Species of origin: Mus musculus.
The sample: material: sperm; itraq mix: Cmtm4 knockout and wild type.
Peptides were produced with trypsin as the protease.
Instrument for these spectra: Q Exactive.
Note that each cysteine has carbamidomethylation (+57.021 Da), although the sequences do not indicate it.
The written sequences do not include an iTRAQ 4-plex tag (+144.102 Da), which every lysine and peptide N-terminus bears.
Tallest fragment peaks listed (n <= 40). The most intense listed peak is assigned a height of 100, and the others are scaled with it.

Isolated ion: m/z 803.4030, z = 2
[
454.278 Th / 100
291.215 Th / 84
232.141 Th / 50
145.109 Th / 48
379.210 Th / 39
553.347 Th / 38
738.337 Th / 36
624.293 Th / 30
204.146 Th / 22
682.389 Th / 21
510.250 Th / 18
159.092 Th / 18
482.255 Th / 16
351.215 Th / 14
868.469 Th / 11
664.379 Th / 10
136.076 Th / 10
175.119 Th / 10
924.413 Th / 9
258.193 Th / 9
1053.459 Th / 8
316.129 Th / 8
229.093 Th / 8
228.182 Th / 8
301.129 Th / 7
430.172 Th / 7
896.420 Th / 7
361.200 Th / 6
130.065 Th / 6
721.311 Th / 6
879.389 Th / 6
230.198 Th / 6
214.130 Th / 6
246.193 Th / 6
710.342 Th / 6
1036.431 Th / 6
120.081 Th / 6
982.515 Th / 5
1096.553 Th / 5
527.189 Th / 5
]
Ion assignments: 291.215 -> y1, 454.278 -> y2, 553.347 -> y3, 682.389 -> y4, 868.469 -> y5, 982.515 -> y6, 1096.553 -> y7, 232.141 -> b1, 379.210 -> b2, 510.250 -> b3, 624.293 -> b4, 738.337 -> b5, 924.413 -> b6, 1053.459 -> b7, 664.379 -> y4-H2O, 361.200 -> b2-H2O, 721.311 -> b5-NH3, 1036.431 -> b7-NH3, 204.146 -> a1, 351.215 -> a2, 482.255 -> a3, 710.342 -> a5, 896.420 -> a6, 229.093 -> int(NN), 301.129 -> int(NW), 316.129 -> int(WE), 430.172 -> int(NWE), 120.081 -> imm(F), 136.076 -> imm(Y), 159.092 -> imm(W), 145.109 -> whole tag
Peptide call: SFMNNWEVYK
Estimated probability: 0.99
PTMs: only the fixed ones
Explained intensity: 91%
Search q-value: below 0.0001
Species: Mus musculus
Neutral mass: 1604.791 Da
Residues whose order the peaks leave open: none